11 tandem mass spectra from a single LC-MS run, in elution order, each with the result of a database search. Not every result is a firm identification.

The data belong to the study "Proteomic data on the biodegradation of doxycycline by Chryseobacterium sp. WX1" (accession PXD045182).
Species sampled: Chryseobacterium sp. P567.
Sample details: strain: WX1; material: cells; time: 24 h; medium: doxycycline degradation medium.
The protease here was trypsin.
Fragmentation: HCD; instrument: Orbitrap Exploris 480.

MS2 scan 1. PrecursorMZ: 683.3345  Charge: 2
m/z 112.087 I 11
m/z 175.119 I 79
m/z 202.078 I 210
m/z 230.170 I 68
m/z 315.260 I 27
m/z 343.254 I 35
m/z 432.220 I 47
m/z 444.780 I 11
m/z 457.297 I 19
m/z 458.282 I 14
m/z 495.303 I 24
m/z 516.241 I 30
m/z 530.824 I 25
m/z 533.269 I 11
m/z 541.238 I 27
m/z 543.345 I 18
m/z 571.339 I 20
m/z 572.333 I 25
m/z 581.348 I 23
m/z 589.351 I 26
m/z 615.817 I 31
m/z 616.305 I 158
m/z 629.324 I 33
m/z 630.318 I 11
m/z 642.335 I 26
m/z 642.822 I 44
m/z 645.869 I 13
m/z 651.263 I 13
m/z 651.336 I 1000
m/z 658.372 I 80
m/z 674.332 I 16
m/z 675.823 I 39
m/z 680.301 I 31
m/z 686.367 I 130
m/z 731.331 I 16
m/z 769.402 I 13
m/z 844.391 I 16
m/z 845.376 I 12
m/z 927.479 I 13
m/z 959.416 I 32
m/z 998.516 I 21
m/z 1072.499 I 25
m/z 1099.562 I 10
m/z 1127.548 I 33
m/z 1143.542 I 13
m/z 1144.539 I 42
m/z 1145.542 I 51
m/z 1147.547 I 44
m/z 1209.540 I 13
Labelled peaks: 651.336 prec-64^2; 616.305 y(6)-64; 686.367 b(4); 658.372 a(4); 175.119 y(1); 230.170 cleaved tag; 432.220 y(4); 343.254 b(1); 1127.548 b(9)-64; 959.416 y(9)-64; 680.301 y(6); 516.241 y(5)-17; 315.260 a(1); 998.516 b(8)-64; 571.339 b(3); 457.297 b(2); 543.345 a(3); 731.331 y(7)-64; 674.332 prec-18^2; 769.402 b(5)-64; 927.479 b(7)-64; 845.376 y(8)-64; 112.087 immonium R-17; 533.269 y(5)
Candidates, best first:
1. [TMT6plex]-LNNN[Deamidated]M[Oxidation]TGAER, probability 90%
2. [TMT6plex]-LNN[Deamidated]NM[Oxidation]TGAER, probability 5%
Neutral mass: 1364.654 Da

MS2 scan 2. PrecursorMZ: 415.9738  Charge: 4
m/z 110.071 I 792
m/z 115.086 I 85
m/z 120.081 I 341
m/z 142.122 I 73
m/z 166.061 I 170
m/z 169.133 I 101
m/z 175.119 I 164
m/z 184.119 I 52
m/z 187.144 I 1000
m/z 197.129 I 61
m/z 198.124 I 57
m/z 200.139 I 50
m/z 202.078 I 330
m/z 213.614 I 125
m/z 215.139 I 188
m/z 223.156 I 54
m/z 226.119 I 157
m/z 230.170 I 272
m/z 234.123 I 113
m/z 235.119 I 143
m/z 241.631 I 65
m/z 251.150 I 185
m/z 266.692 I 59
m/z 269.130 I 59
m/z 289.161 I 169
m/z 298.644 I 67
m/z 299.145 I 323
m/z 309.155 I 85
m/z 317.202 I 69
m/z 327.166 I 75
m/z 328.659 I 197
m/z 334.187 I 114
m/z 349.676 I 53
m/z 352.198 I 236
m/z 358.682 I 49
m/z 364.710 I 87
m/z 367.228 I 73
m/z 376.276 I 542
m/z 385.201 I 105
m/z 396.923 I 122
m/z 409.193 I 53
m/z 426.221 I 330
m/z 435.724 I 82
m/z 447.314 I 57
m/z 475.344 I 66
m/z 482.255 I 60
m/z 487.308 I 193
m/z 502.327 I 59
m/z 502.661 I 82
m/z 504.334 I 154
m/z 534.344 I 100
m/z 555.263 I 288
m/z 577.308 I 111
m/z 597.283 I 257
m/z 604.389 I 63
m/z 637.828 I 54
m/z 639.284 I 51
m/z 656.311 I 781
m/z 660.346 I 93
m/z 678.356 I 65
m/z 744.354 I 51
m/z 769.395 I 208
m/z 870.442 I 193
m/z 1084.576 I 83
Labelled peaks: 187.144 a(2); 110.071 immonium H; 656.311 y(5); 426.221 y(3); 555.263 y(4); 352.198 b(3); 769.395 y(6); 328.659 y(5)^2; 870.442 y(7); 215.139 b(2); 251.150 internal-IH; 289.161 y(2); 175.119 y(1); 226.119 internal-PQ; 235.119 internal-HP; 213.614 y(3)^2; 334.187 b(3)-18; 577.308 b(5); 385.201 y(6)^2; 660.346 b(6)-18; 309.155 internal-PQT-18; 1084.576 y(9); 435.724 y(7)^2; 327.166 internal-PQT; 678.356 b(6); 197.129 b(2)-18; 269.130 y(4)-18^2; 198.124 internal-PQ-28; 223.156 internal-IH-28; 409.193 y(3)-17; 639.284 y(5)-17
Candidates, best first:
1. TIHPQTLTLTEHNR, probability 99%
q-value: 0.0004
Protein: DNA mismatch repair protein MutS (EU348_03770, A0A411DIY9)
Neutral mass: 1659.866 Da

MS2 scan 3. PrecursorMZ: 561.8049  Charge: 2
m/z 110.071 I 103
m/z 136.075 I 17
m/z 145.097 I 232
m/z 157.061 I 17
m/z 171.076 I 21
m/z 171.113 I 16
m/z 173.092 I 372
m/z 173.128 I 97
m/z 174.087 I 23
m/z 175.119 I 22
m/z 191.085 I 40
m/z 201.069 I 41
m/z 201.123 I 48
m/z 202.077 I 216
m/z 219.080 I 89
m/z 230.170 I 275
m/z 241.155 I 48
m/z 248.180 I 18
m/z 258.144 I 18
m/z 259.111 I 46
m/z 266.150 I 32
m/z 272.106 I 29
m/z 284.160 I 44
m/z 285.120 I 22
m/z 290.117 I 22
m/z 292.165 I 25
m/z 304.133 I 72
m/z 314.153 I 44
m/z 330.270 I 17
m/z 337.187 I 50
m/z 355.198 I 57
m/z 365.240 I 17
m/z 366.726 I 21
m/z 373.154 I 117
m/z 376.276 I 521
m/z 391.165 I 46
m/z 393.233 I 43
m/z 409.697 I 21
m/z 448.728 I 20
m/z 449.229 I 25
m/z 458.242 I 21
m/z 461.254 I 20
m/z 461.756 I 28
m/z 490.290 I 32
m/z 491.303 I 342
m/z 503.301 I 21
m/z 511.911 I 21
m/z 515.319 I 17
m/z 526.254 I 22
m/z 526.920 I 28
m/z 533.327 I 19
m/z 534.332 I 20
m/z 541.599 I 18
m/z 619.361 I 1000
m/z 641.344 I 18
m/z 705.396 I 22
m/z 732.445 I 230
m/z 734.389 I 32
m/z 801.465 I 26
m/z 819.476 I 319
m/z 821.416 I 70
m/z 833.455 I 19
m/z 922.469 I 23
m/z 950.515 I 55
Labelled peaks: 619.361 y(4); 376.276 y(1); 173.092 b(2); 491.303 y(2); 819.476 y(6); 230.170 cleaved tag; 145.097 a(2); 732.445 y(5); 373.154 b(4)-18; 173.128 internal-SL-28; 219.080 internal-MS; 304.133 b(3); 950.515 y(7); 201.123 internal-SL; 391.165 b(4); 201.069 internal-MS-18; 191.085 internal-MS-28; 272.106 internal-AMS-18; 801.465 y(6)-18; 290.117 internal-AMS; 366.726 y(5)^2; 258.144 internal-SLG; 171.113 internal-LG
Candidates, best first:
1. TAMSLGADK[TMT6plex], probability 99%
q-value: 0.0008
Neutral mass: 1121.595 Da

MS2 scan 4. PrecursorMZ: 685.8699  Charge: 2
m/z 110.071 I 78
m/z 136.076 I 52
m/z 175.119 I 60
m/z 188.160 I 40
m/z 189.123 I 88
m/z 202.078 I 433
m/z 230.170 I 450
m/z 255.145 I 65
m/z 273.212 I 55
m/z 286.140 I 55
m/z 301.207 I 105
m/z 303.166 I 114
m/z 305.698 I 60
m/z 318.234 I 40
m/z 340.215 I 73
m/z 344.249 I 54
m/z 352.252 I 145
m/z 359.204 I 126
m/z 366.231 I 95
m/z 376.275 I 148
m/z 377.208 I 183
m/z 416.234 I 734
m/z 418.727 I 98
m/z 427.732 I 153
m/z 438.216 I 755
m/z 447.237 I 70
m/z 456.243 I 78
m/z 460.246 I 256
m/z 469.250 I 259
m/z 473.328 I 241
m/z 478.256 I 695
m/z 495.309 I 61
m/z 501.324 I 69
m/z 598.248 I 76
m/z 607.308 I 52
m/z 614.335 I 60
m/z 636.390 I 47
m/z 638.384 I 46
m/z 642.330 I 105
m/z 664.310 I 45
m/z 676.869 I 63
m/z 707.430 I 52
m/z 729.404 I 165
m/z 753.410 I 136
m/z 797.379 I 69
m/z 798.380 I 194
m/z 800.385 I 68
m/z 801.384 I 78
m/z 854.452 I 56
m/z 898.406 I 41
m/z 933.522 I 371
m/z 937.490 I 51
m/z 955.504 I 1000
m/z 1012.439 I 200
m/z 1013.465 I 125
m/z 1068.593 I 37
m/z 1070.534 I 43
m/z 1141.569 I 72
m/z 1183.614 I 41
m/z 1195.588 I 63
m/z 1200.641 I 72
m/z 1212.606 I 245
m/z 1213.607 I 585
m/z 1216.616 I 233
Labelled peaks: 955.504 y(6); 416.234 b(2); 478.256 y(6)^2; 230.170 cleaved tag; 469.250 y(6)-18^2; 473.328 y(2); 376.275 y(1); 301.207 b(1); 676.869 prec-18^2; 273.212 a(1); 707.430 y(4); 136.076 immonium Y; 937.490 y(6)-18; 636.390 y(3); 664.310 b(4); 1070.534 y(7); 898.406 b(6)
Candidates, best first:
1. [TMT6plex]-ADPEAYPK[TMT6plex] with a sodium ion in place of a proton (+21.982 Da); the site is not settled, probability 90%
Neutral mass: 1369.725 Da

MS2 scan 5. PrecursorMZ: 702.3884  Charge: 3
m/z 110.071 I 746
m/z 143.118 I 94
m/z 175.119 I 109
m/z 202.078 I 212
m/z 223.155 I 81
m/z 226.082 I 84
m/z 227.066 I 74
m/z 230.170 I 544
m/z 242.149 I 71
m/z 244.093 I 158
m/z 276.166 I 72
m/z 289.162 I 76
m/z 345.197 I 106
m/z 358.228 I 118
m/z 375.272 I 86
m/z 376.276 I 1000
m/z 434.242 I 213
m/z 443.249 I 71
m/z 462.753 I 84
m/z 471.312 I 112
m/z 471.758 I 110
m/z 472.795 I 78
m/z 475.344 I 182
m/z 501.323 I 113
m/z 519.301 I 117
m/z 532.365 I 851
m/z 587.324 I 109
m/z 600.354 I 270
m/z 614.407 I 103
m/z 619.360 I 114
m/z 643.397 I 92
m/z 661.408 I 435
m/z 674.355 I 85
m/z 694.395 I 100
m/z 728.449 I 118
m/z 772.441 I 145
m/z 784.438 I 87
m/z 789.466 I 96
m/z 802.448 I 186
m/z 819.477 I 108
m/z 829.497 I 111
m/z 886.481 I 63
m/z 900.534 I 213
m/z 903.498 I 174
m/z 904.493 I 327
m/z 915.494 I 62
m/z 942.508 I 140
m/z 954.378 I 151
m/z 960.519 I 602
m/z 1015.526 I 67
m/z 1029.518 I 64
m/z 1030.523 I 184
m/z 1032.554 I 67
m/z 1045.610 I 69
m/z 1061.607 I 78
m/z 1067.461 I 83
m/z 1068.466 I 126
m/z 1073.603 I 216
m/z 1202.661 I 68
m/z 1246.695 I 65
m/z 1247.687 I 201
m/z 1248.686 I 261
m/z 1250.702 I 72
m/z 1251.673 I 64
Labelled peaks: 376.276 y(1); 532.365 y(3); 960.519 b(7); 230.170 cleaved tag; 661.408 y(4); 904.493 y(6); 600.354 b(3); 1073.603 b(8); 802.448 b(5); 475.344 y(2); 903.498 b(6); 244.093 internal-QN[Deamidated]; 772.441 y(5)-17; 942.508 b(7)-18; 358.228 b(1); 471.312 b(2); 789.466 y(5); 643.397 y(4)-18; 784.438 b(5)-18; 242.149 internal-LQ; 1045.610 a(8); 1202.661 y(9); 1032.554 y(7); 1015.526 y(7)-17
Candidates, best first:
1. [TMT6plex]-QLETTTGLQN[Deamidated]QEGVK[TMT6plex], probability 98%
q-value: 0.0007
Protein: TonB family protein (EU348_01930, A0A411DI79)
Neutral mass: 2104.143 Da

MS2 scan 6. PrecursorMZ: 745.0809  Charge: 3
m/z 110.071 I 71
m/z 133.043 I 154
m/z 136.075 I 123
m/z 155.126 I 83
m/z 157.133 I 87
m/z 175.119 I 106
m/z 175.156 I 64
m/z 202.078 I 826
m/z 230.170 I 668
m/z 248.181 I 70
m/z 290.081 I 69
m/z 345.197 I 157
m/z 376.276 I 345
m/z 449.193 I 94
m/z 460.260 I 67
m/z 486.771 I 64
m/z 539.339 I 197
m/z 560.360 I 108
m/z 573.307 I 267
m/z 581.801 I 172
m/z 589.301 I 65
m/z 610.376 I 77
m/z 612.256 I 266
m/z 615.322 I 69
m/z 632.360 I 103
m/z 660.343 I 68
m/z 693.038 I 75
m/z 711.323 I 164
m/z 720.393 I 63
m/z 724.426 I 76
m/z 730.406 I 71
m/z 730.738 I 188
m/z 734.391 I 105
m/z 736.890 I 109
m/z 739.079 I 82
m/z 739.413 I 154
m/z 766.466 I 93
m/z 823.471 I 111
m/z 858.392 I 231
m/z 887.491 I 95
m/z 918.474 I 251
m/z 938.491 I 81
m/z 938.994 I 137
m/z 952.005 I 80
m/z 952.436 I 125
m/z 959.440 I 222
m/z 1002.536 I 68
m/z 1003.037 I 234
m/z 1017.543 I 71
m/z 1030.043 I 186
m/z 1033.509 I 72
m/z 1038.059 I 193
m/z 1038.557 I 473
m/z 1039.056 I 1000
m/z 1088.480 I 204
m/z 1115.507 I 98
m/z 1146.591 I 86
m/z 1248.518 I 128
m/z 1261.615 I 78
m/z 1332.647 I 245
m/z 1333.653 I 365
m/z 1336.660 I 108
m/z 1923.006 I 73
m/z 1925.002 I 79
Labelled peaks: 230.170 cleaved tag; 376.276 y(1); 539.339 y(2); 739.413 prec-18^3 M+1; 136.075 immonium Y; 734.391 b(8)^2; 887.491 y(11)^2; 766.466 y(5); 739.079 prec-18^3; 952.005 y(12)^2; 610.376 y(3); 460.260 b(2); 589.301 b(3)
Candidates, best first:
1. [TMT6plex]-TEEQLK[TMT6plex]EEGVAYK[TMT6plex] + a sodium ion in place of a proton (+21.982 Da) (site open), probability 40%
Neutral mass: 2232.221 Da

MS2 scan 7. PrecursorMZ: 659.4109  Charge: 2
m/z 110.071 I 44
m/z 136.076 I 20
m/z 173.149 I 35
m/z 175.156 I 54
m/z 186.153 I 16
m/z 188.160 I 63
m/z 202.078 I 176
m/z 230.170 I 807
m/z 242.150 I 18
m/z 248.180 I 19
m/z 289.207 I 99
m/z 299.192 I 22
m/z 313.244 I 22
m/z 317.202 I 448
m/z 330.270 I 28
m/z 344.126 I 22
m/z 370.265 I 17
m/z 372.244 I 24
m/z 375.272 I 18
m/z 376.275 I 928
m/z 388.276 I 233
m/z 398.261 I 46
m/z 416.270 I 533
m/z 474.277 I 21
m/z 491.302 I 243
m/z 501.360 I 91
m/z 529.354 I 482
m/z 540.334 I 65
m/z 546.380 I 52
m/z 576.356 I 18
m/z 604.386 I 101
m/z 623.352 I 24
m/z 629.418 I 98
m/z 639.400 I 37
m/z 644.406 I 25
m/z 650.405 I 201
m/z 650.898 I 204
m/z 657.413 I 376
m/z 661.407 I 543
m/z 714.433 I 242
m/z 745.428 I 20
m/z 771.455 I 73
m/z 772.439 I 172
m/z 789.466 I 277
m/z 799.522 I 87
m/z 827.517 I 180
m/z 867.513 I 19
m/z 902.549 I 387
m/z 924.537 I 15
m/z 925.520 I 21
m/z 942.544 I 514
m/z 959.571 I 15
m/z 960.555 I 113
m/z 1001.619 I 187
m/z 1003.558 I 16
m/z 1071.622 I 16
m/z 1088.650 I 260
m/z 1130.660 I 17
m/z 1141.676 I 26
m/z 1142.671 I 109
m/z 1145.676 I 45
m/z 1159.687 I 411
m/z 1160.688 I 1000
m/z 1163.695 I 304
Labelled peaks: 376.275 y(1); 230.170 cleaved tag; 661.407 y(4); 416.270 b(2); 942.544 b(7); 529.354 b(3); 317.202 b(1); 902.549 y(6); 657.413 b(4); 789.466 y(5); 491.302 y(2); 714.433 b(5); 388.276 a(2); 650.898 prec-17^2; 650.405 prec-18^2; 1001.619 y(7); 827.517 b(6); 772.439 y(5)-17; 604.386 y(3); 289.207 a(1); 629.418 a(4); 501.360 a(3); 799.522 a(6); 771.455 y(5)-18; 398.261 b(2)-18; 639.400 b(4)-18; 474.277 y(2)-17; 925.520 b(7)-17; 242.150 internal-LQ; 924.537 b(7)-18
Candidates, best first:
1. [TMT6plex]-SVLQGIDK[TMT6plex], probability 99%
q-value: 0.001
Neutral mass: 1316.807 Da

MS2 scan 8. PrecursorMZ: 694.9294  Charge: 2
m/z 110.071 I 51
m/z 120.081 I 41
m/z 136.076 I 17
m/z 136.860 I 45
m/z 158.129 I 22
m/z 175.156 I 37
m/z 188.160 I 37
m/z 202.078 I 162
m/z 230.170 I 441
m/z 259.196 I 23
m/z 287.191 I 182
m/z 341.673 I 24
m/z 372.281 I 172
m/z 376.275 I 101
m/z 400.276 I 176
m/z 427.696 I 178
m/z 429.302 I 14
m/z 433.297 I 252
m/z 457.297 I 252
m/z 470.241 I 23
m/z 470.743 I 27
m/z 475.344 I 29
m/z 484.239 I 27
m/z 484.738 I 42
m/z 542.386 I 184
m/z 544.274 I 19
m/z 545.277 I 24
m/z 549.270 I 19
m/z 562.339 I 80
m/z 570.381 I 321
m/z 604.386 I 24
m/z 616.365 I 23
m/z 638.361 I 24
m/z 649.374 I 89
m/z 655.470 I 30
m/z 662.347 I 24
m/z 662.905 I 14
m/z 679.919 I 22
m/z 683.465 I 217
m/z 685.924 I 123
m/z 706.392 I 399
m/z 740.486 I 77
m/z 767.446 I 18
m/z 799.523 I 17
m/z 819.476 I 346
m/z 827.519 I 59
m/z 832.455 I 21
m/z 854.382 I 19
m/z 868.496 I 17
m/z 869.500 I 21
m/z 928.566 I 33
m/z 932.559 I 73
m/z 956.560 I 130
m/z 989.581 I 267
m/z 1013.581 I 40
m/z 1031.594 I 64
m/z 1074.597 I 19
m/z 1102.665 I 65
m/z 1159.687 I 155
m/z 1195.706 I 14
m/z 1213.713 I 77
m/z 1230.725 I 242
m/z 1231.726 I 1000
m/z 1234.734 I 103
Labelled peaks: 230.170 cleaved tag; 706.392 y(5); 819.476 y(6); 570.381 b(4); 989.581 y(8); 457.297 b(3); 433.297 y(2); 683.465 b(5); 542.386 a(4); 287.191 b(1); 400.276 b(2); 372.281 a(2); 956.560 b(8); 685.924 prec-18^2; 376.275 y(1); 649.374 y(4); 562.339 y(3); 740.486 b(6); 932.559 y(7); 1102.665 y(9); 827.519 b(7); 1013.581 b(9); 928.566 a(8); 655.470 a(5); 259.196 a(1); 799.523 a(7); 429.302 a(3)
Candidates, best first:
1. [TMT6plex]-GIGILGSQ[Deamidated]GK[TMT6plex], probability 99%
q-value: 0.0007
Neutral mass: 1387.844 Da

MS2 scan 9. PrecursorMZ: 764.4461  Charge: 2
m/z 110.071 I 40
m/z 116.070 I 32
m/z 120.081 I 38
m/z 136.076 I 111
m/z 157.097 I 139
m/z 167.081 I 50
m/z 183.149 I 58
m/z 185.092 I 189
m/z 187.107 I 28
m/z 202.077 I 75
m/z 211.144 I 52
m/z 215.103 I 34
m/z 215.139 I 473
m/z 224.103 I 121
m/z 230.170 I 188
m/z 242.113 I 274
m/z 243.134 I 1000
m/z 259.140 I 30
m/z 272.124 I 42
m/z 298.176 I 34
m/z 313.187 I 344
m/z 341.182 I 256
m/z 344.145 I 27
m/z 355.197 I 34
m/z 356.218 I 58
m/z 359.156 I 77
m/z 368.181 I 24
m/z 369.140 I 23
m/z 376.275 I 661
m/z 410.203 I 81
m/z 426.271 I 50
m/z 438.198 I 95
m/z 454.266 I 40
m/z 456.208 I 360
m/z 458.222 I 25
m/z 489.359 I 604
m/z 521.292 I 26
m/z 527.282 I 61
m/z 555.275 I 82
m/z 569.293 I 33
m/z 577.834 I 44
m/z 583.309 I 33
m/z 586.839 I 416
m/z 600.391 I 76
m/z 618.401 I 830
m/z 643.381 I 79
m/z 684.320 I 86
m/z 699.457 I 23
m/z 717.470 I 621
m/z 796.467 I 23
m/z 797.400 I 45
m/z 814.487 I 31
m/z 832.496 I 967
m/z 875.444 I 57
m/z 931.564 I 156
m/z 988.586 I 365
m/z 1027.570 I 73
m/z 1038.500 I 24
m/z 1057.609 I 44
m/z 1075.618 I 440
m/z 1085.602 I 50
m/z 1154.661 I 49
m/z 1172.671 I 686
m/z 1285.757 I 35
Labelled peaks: 243.134 b(2); 832.496 y(5); 618.401 y(3); 1172.671 y(9); 376.275 y(1); 717.470 y(4); 489.359 y(2); 215.139 a(2); 1075.618 y(8); 586.839 y(9)^2; 988.586 y(7); 456.208 internal-PSGVD; 242.113 internal-PSG; 341.182 internal-PSGV; 185.092 internal-PS; 230.170 cleaved tag; 931.564 y(6); 157.097 internal-GV; 224.103 internal-PSG-18; 555.275 internal-PSGVDV; 643.381 y(10)^2; 359.156 internal-SGVD; 600.391 y(3)-18; 183.149 internal-LP-28; 356.218 b(3); 211.144 internal-LP; 167.081 internal-PS-18; 1154.661 y(9)-18; 577.834 y(9)-18^2; 1057.609 y(8)-18; 272.124 internal-GVD; 1285.757 y(10); 355.197 internal-LPSG; 298.176 internal-LPS; 215.103 internal-VD; 814.487 y(5)-18; 187.107 internal-VD-28; 344.145 internal-DVE; 699.457 y(4)-18
Candidates, best first:
1. LELPSGVDVEIK[TMT6plex], probability 99%
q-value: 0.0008
Protein: Small ribosomal subunit protein uS10 (rpsJ, A0A0N0ZUR8)
Neutral mass: 1526.878 Da

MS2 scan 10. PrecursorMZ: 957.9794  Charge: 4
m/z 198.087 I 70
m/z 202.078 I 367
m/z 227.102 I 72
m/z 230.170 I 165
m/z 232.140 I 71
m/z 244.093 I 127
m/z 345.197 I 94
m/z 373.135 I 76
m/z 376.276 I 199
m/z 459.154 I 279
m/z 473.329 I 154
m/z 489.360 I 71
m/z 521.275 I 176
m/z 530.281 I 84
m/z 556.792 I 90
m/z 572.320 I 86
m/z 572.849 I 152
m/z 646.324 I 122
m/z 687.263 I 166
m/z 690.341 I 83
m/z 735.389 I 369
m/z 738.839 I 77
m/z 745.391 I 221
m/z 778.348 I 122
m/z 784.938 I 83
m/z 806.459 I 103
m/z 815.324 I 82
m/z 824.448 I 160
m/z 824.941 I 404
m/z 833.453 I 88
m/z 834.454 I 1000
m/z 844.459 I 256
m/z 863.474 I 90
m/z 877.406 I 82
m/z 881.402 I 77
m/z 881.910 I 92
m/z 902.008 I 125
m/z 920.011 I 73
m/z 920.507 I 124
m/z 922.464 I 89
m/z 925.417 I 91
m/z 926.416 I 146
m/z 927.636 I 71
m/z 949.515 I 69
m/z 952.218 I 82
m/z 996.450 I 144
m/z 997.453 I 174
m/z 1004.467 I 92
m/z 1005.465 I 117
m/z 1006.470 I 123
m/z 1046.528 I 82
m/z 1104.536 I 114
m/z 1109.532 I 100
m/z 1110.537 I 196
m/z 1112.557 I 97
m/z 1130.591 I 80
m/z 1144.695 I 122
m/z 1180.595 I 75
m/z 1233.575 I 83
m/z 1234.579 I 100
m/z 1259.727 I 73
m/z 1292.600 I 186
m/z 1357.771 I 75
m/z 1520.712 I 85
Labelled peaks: 844.459 b(6); 745.391 b(5); 376.276 y(1); 230.170 cleaved tag; 646.324 b(4); 922.464 y(14)^2; 1130.591 b(9); 1180.595 y(8)
Candidates, best first:
1. [TMT6plex]-SAEEVVNTAIQEDAN[Deamidated]AIALTSYQGGHNEYFK[TMT6plex], probability 45%
2. [TMT6plex]-SAEEVVNTAIQ[Deamidated]EDANAIALTSYQGGHNEYFK[TMT6plex], probability 10%
Neutral mass: 3827.888 Da

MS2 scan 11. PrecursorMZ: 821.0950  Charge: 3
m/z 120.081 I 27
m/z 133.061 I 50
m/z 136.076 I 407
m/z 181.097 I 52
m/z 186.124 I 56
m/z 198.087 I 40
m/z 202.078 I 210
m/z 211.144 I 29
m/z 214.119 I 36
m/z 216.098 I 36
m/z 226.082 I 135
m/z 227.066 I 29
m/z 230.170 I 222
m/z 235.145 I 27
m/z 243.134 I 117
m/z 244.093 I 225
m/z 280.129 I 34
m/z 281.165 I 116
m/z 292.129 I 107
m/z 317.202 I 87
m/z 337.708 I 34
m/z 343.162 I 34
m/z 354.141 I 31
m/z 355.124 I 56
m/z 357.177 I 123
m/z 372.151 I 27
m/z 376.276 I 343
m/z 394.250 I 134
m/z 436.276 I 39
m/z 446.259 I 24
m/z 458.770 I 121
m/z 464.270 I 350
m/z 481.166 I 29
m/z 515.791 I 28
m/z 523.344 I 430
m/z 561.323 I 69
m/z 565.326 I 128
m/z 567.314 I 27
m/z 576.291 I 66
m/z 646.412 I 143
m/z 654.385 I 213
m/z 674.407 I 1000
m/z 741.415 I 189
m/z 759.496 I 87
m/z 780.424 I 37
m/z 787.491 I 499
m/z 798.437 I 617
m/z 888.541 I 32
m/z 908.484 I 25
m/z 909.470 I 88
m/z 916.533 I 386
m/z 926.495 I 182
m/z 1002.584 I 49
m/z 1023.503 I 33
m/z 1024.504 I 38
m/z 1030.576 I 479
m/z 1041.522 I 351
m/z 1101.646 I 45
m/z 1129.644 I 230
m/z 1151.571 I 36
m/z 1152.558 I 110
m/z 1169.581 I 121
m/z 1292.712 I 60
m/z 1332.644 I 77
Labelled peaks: 674.407 b(4); 798.437 y(5); 787.491 b(5); 1030.576 b(7); 523.344 y(2); 136.076 immonium Y; 916.533 b(6); 1041.522 y(7); 464.270 b(2); 376.276 y(1); 1129.644 b(8); 244.093 internal-EN; 230.170 cleaved tag; 654.385 y(3); 741.415 y(4); 926.495 y(6); 646.412 a(4); 226.082 internal-EN-18; 357.177 internal-IEN; 1169.581 y(8); 243.134 internal-IE; 1152.558 y(8)-17; 292.129 internal-YQ; 909.470 y(6)-17; 317.202 b(1); 759.496 a(5); 1332.644 y(9); 561.323 b(3); 576.291 y(8)-18^2; 1292.712 b(9); 186.124 internal-NV-28; 1002.584 a(7); 1101.646 a(8); 436.276 a(2); 1024.504 y(7)-17; 780.424 y(5)-18; 1151.571 y(8)-18; 216.098 internal-EN-28; 214.119 internal-NV; 343.162 internal-ENV; 1023.503 y(7)-18; 888.541 a(6); 211.144 internal-PI; 372.151 internal-QN[Deamidated]Q; 120.081 immonium F; 567.314 internal-PIIEN; 908.484 y(6)-18; 446.259 b(2)-18
Candidates, best first:
1. [TMT6plex]-SFPIIENVYQN[Deamidated]QGSMFK[TMT6plex], probability 90%
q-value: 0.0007
Protein: Protein translocase subunit SecA (secA, A0A0N0ZUG3)
Neutral mass: 2460.263 Da